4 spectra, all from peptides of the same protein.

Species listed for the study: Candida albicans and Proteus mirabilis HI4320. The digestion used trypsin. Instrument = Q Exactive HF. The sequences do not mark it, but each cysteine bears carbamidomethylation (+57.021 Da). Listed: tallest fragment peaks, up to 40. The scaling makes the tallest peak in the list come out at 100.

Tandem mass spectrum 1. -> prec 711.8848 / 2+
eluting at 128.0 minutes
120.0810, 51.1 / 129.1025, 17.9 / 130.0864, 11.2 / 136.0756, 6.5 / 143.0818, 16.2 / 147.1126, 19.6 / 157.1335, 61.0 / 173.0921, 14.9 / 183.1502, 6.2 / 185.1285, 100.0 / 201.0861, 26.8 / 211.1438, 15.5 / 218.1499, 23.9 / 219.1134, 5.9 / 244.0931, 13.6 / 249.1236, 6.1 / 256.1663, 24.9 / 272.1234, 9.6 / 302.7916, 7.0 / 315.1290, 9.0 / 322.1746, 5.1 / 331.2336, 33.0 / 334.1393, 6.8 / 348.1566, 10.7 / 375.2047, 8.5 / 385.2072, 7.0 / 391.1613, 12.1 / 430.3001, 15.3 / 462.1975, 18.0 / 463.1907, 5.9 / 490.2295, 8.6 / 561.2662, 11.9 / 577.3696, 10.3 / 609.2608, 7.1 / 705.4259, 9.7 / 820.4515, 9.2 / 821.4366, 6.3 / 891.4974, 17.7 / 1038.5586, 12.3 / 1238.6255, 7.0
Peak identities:
  147.1126 y1 +K
  218.1499 y2 +A
  331.2336 y3 +L
  430.3001 y4 +V
  577.3696 y5 +F
  705.4259 y6 +Q
  820.4515 y7 +D
  891.4974 y8 +A
  1038.5586 y9 +F
  1238.6255 y11 +AE
  185.1285 b2 +LA
  256.1663 b3 +A
  385.2072 b4 +E
  129.1025 y1-18
  130.0864 y1-17
  157.1335 a2
  143.0818 internal AA
  173.0921 internal AE-28
  201.0861 internal AE
  219.1134 internal FA
  244.0931 internal DQ
  272.1234 internal AAE
  315.1290 internal ADQ
  334.1393 internal FAD
  348.1566 internal AEF
  375.2047 internal QFV
  391.1613 internal DQF
  462.1975 internal FADQ
  490.2295 internal DQFV
  120.0810 immonium F
Leading candidate: LAAEFADQFVLAK [99%]

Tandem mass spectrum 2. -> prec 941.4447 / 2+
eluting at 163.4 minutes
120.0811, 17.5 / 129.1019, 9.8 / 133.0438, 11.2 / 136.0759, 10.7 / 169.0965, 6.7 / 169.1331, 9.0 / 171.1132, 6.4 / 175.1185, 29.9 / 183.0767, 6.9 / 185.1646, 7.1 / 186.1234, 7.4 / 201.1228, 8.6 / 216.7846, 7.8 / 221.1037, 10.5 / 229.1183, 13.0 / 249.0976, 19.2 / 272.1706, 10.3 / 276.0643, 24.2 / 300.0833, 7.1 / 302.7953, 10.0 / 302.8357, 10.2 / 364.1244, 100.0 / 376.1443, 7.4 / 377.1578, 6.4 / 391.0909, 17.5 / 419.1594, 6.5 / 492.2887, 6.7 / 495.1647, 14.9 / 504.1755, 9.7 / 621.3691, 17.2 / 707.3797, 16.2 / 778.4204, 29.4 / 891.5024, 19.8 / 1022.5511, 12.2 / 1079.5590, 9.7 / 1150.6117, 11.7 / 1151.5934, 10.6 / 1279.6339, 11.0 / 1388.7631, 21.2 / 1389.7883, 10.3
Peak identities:
  175.1185 y1 +R
  492.2887 y4 +FGL
  707.3797 y6 +SQ
  778.4204 y7 +A
  891.5024 y8 +I
  1022.5511 y9 +M
  1150.6117 y10 +Q
  1279.6339 y11 +E
  229.1183 b2 +LD
  504.1755 b4 +CD
  201.1228 a2
  391.0909 internal DCD
  120.0811 immonium F
  133.0438 immonium C(cam)
Leading candidate: LDCDVEQMIASQFGLR [99%]

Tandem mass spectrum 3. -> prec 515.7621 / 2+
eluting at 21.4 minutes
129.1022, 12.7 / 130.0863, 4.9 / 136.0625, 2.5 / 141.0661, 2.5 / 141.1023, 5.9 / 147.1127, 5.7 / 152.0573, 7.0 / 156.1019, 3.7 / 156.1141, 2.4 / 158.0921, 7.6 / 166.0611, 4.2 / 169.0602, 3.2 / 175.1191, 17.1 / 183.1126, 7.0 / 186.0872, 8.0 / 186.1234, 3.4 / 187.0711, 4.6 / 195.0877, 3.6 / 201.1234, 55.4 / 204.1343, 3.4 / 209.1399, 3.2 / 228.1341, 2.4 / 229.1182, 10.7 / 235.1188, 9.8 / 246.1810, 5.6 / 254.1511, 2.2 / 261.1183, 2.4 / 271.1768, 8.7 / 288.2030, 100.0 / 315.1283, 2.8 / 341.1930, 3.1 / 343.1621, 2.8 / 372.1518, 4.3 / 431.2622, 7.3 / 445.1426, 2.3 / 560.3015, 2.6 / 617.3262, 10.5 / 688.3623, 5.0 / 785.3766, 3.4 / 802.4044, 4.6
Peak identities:
  147.1127 y1 +K
  246.1810 y2 +V
  431.2622 y4 +GQ
  560.3015 y5 +E
  617.3262 y6 +G
  688.3623 y7 +A
  802.4044 y8 +N
  229.1182 b2 +DL
  343.1621 b3 +N
  129.1022 y1-18
  130.0863 y1-17
  785.3766 y8-17
  201.1234 a2
  315.1283 internal EGQ
  372.1518 internal NAGE
Leading candidate: DLNAGEGQVK [99%]

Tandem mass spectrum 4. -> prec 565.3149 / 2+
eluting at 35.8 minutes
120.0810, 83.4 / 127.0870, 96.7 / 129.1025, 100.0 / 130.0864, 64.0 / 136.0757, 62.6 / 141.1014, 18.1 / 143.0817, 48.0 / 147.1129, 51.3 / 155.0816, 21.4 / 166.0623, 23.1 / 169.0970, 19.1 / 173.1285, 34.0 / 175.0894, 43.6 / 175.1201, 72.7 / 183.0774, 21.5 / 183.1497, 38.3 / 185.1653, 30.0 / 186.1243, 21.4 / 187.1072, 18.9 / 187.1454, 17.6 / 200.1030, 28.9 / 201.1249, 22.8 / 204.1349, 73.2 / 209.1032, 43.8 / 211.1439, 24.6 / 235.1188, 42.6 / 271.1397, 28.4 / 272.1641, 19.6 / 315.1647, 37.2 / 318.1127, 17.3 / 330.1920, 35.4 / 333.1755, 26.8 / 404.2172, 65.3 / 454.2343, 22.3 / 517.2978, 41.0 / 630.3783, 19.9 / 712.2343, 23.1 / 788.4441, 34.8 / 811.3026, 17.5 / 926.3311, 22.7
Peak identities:
  147.1129 y1 +K
  204.1349 y2 +G
  333.1755 y3 +E
  404.2172 y4 +A
  517.2978 y5 +L
  630.3783 y6 +L
  788.4441 y8 +SA
  143.0817 b2 +AA
  271.1397 b3 +Q
  129.1025 y1-18
  130.0864 y1-17
  186.1243 y2-18
  187.1072 y2-17
  315.1647 y3-18
Leading candidate: AAQASALLAEGK [99%]

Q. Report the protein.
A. Thioredoxin (PMI2169, B4F1N7, Proteus mirabilis).

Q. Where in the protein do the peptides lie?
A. LAAEFADQFVLAK (49-61), LDCDVEQMIASQFGLR (62-77), AAQASALLAEGK (119-130), DLNAGEGQVK (247-256).

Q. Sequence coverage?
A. That is 51 of 285 residues, so 18%.